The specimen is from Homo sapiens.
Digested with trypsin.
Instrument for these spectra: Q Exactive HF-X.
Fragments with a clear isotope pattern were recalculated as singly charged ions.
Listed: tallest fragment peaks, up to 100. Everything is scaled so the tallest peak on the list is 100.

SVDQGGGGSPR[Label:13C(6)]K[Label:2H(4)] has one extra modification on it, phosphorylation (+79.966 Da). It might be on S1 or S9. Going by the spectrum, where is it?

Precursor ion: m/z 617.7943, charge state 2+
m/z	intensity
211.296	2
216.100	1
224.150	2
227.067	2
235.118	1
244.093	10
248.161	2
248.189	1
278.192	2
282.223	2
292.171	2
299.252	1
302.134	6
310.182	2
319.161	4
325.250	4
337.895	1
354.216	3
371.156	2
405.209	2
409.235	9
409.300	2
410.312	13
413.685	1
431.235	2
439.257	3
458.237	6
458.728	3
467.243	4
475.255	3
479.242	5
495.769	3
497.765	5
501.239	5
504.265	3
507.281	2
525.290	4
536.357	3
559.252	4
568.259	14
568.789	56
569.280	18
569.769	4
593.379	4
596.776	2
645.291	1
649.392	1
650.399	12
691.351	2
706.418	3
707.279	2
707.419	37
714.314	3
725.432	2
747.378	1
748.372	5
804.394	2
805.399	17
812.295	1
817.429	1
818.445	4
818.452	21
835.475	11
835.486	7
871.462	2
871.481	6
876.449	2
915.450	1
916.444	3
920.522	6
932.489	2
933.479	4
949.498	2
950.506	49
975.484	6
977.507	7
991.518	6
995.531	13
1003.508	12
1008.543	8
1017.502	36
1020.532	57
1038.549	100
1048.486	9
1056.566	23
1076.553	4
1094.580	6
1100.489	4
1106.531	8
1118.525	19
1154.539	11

There is a fit between b3+ at 302.134, y8+ at 805.399 and y10+ at 1048.486 and S9, and none between b3+ at 302.134, y8+ at 805.399 and y10+ at 1048.486 and S1. Position of the modification: S9. Written out: SVDQGGGGS[Phospho]PR[Label:13C(6)]K[Label:2H(4)].

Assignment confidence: 0.99
Peak assignments:
302.134 → b3+
354.216 → y8-H3PO4++
410.312 → y3+
525.290 → y11-H3PO4++
536.357 → y5-H3PO4+
593.379 → y6-H3PO4+
650.399 → y7-H3PO4+
691.351 → y6+
707.419 → y8-H3PO4+
748.372 → y7+
805.399 → y8+
835.475 → y9-H3PO4+
915.450 → y9-H2O+
950.506 → y10-H3PO4+
1048.486 → y10+